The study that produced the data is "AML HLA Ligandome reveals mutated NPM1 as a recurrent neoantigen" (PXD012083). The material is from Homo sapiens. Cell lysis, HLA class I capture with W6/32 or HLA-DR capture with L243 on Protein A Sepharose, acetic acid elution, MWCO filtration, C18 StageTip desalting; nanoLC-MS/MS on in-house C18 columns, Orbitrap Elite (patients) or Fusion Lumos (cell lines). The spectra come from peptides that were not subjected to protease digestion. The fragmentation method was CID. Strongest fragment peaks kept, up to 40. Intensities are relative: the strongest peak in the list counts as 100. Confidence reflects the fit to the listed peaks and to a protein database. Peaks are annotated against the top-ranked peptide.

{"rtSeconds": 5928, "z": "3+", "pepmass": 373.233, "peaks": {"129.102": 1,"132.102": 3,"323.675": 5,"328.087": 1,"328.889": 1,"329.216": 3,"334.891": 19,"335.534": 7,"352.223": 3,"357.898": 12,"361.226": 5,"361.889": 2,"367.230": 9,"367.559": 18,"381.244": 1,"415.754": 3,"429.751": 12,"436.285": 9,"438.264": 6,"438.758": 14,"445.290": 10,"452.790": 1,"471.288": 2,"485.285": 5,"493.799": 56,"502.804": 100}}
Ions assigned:
* 132.102 = y1+
* 323.675 = b5++
* 334.891 = y8+++
* 367.230 = prec-H2O+++
* 367.559 = prec-NH3+++
* 429.751 = b7++
* 485.285 = b8-NH3++
* 493.799 = b8++
Assignment: DRFARVLKI
How sure: 0.80
Neutral mass: 1116.677 Da